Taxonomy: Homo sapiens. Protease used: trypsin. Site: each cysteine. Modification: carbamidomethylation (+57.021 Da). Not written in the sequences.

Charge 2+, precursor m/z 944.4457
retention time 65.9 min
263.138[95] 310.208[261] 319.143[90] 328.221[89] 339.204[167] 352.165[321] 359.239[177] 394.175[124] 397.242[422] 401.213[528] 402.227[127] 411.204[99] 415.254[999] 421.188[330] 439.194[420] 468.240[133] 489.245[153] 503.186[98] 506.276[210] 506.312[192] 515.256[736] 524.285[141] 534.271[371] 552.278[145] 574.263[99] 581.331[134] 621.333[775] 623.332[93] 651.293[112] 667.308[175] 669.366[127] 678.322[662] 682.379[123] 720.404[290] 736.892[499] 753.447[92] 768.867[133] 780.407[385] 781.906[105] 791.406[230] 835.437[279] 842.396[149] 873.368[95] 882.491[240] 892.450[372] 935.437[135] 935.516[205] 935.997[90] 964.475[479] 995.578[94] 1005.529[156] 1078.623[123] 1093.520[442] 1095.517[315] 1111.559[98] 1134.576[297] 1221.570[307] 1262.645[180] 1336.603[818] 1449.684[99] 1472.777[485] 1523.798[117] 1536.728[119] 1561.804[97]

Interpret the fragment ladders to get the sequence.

Precursor m/z 944.4457 at 2+ works out to 1886.877 Da neutral mass.

Series: y; read from: C-terminus; start: water plus a proton (19.018):
y ion 359.239: +340.221 = an unread stretch
y ion 506.312: +147.073 = F
y ion 621.333: +115.021 = D
y ion 720.404: +99.071 = V
y ion 835.437: +115.033 = D
y ion 964.475: +129.038 = E
y ion 1093.520: +129.045 = E
y ion 1221.570: +128.050 = Q
y ion 1336.603: +115.033 = D
y ion 1449.684: +113.081 = L/I
y ion 1536.728: +87.044 = S
End of the y ladder to MH+: 351.16 = an unread stretch

We read the b series from the N-terminus, starting from a proton (1.007):
b ion 352.165: +351.158 = an unread stretch
b ion 439.194: +87.029 = S
b ion 552.278: +113.084 = L/I
b ion 667.308: +115.030 = D

That gives [351.158 Da]SLDQEEDVDF[340.221 Da]; these steps do not settle the rest. Leu and Ile weigh the same, so both are written L.

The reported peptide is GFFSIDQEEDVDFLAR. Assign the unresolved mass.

351.158: GFF, 351.158 by calculation
340.221: LAR, 340.222 by calculation
Its calculated mass is 1886.869 Da, and the precursor gives 1886.877.

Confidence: very high, 99%
Matched peaks: 352.165 (b(3)+), 359.239 (y(3)+), 411.204 (a(4)+), 421.188 (b(4)-H2O+), 439.194 (b(4)+), 506.312 (y(4)+), 524.285 (a(5)+), 534.271 (b(5)-H2O+), 552.278 (b(5)+), 621.333 (y(5)+), 667.308 (b(6)+), 720.404 (y(6)+), 768.867 (y(13)++), 835.437 (y(7)+), 842.396 (y(14)++), 935.437 (precursor-H2O++), 964.475 (y(8)+), 1093.520 (y(9)+), 1221.570 (y(10)+), 1336.603 (y(11)+), 1449.684 (y(12)+), 1536.728 (y(13)+)